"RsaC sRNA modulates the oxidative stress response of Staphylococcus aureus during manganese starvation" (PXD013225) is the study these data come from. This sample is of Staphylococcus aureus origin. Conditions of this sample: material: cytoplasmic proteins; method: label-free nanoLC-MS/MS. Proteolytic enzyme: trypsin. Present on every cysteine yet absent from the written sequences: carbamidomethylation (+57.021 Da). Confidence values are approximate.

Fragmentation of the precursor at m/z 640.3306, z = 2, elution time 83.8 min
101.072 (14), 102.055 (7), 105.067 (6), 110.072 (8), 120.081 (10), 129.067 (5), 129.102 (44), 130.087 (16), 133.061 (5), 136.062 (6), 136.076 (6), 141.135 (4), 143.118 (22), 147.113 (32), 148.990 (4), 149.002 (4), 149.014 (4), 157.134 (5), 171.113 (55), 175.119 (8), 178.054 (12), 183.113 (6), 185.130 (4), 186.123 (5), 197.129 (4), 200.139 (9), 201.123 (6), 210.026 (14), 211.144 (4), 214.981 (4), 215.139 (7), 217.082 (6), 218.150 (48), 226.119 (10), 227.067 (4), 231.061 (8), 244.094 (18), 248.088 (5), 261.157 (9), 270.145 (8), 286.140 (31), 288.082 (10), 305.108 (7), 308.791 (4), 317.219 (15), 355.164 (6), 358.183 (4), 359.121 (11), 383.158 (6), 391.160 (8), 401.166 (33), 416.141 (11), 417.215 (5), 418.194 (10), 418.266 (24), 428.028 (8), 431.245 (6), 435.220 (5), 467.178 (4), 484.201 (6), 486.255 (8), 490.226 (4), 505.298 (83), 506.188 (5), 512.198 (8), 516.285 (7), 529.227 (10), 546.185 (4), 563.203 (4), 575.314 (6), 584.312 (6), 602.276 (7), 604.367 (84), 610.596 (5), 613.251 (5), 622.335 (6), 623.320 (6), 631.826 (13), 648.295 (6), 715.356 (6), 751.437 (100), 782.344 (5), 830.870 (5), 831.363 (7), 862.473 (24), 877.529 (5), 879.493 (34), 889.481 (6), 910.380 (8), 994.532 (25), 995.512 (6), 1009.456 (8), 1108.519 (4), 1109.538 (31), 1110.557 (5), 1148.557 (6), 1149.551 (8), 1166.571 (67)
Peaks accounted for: 147.11 (y1 +K), 218.15 (y2 +A), 317.22 (y3 +V), 418.27 (y4 +T), 505.30 (y5 +S), 604.37 (y6 +V), 751.44 (y7 +F), 879.49 (y8 +Q), 1109.54 (y10 +DD), 1166.57 (y11 +G), 171.11 (b2 +LG), 286.14 (b3 +D), 401.17 (b4 +D), 529.23 (b5 +Q), 129.10 (y1-H2O), 130.09 (y1-NH3), 200.14 (y2-H2O), 201.12 (y2-NH3), 862.47 (y8-NH3), 431.25 (y8-H2O 2+), 1148.56 (y11-H2O), 1149.55 (y11-NH3), 383.16 (b4-H2O), 512.20 (b5-NH3), 143.12 (a2), 231.06 (int DD), 244.09 (int DQ), 288.08 (int GDD), 359.12 (int DDQ), 391.16 (int DQF), 416.14 (int GDDQ), 490.23 (int DQFV), 506.19 (int DDQF), 101.07 (Q immonium), 120.08 (F immonium)
First choice: LGDDQFVSTVAK - 99%
PTMs: none | Formula: C56H90N14O20 | Theoretical neutral mass: 1278.6456 Da | Share of listed intensity explained: 69% | Cleavages seen: 11 of 11 | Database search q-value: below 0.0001 | Observed mass: 1278.647 Da | Order not fixed by the main ion series: none